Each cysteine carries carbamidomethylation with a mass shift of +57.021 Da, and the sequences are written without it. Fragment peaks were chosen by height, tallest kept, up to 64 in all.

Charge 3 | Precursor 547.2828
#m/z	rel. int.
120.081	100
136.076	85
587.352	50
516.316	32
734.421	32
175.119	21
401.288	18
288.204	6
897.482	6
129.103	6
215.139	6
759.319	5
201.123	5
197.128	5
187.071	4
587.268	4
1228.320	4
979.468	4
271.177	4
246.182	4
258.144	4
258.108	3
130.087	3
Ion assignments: [(175.119, "y1"), (288.204, "y2"), (401.288, "y3"), (516.316, "y4"), (587.352, "y5"), (734.421, "y6"), (897.482, "y7"), (271.177, "y2-17"), (129.103, "a2"), (187.071, "internal AD"), (201.123, "internal VT"), (258.108, "internal AAD"), (258.144, "internal GVT"), (120.081, "imm(F)"), (136.076, "imm(Y)")]
Best match: VGVTAADEYFADILR, probability 99%
Precursor mass error: +0.8 ppm | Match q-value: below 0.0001 | Protein's organism: Paracoccus denitrificans | Neutral mass: 1638.827 Da

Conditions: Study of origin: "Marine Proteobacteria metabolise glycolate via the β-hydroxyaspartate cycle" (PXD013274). The sample under study is from Paracoccus denitrificans PD1222. Sample details: strain: PD1222; material: cells; time: mid-exponential phase; extract: SDS lysate, tryptic peptides (SP3). Peptides were generated by digestion with trypsin. The spectra were recorded on Q Exactive.